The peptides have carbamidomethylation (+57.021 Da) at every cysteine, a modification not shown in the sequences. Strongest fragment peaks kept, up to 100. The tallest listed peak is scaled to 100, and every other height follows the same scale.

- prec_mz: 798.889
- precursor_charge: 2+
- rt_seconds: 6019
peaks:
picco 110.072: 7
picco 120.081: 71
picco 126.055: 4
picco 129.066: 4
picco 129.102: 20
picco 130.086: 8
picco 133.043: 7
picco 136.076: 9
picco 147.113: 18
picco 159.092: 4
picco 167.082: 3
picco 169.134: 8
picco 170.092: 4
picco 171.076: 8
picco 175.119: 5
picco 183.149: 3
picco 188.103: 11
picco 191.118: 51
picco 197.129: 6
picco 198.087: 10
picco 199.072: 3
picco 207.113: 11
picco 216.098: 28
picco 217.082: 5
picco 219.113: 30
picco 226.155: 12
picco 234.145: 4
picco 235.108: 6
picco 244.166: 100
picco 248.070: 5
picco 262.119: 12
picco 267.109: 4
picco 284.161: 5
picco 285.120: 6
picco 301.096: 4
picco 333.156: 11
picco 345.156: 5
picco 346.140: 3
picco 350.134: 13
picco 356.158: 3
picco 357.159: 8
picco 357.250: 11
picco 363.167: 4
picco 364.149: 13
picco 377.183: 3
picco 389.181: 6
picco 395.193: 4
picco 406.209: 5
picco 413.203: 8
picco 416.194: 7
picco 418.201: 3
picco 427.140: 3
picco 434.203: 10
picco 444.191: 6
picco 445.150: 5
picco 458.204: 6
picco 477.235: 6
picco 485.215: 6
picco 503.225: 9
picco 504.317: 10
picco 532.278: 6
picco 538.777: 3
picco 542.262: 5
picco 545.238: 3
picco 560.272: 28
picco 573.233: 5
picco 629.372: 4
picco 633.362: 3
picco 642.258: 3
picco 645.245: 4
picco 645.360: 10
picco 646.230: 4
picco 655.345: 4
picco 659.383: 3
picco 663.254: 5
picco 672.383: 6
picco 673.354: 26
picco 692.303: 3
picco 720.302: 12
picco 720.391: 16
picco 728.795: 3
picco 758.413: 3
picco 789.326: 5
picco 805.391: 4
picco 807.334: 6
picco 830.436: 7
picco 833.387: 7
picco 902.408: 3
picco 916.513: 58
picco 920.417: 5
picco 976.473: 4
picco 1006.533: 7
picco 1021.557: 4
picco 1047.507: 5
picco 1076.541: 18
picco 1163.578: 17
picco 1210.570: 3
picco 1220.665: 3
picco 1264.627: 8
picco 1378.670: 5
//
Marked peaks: 147.113 y1 +K, 244.166 y2 +P, 357.250 y3 +I, 504.317 y4 +F, 633.362 y5 +E, 720.391 y6 +S, 916.513 y8 +PV, 1076.541 y9 +C, 538.777 y9^2, 1163.578 y10 +S, 1264.627 y11 +T, 1378.670 y12 +N, 219.113 b2 +AF, 333.156 b3 +N, 434.203 b4 +T, 129.102 y1-H2O, 130.086 y1-NH3, 226.155 y2-H2O, 416.194 b4-H2O, 503.225 b5-H2O, 663.254 b6-H2O, 191.118 a2, 406.209 a4, 169.134 int. PV-CO, 188.103 int. NT-CO, 197.129 int. PV, 198.087 int. NT-H2O, 199.072 int. SE-H2O, 216.098 int. NT, 217.082 int. SE, 248.070 int. SC, 262.119 int. FN, 284.161 int. PVS, 345.156 int. FNT-H2O, 346.140 int. SEF-H2O, 357.159 int. CPV, 363.167 int. FNT, 364.149 int. SEF, 413.203 int. PVSE, 444.191 int. SCPV, 477.235 int. SEFI, 560.272 int. PVSEF, 673.354 int. PVSEFI, 120.081 immonium F, 133.043 immonium C(cam)
Match: AFNTSCPVSEFIPK (very high, 99%)
Elemental formula: C72H109N17O22S | Explained intensity: 72% | Protein match: Oxaloacetate tautomerase FAHD1, mitochondrial (fahd1, A0A8P4G4N3) | Location: 120-133 | Species: Dicentrarchus labrax | Measured neutral mass: 1595.763 Da | Order not shown by the fragments: A1-F2, P7-V8

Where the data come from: Organism(s): Dicentrarchus labrax. Recorded for this sample: material: liver; time: 85 days of feeding. The digest was prepared with trypsin. Data acquired on Q Exactive.